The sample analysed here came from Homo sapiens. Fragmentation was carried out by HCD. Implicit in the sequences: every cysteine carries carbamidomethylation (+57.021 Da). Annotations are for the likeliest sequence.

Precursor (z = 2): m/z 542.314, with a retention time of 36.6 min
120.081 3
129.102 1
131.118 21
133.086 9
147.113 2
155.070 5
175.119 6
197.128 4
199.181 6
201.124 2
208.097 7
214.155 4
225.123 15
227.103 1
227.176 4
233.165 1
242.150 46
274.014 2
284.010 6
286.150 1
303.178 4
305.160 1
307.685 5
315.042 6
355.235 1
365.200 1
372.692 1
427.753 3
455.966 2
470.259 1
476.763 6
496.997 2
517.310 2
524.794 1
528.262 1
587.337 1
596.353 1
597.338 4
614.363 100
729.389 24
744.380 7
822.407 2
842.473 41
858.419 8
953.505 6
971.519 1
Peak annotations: y1 (175.119), y2 (303.178), y4 (517.310), y5 (614.363), y5++ (307.685), y6 (729.389), y6++ (365.200), y7 (842.473), b2 (242.150), b3 (355.235), b4 (470.259), y2-NH3 (286.150), y5-H2O (596.353), y5-NH3 (597.338), y8-NH3 (953.505), y8-H2O++ (476.763), b2-NH3 (225.123), a2 (214.155)
Best candidate: LQIDPTIQR
P(correct): 99%
Modifications: none; Formula: C47H82N14O15; Monoisotopic mass: 1082.6084 Da; Neutral mass: 1082.613 Da; Order taken from the database: L1-Q2, T6-I7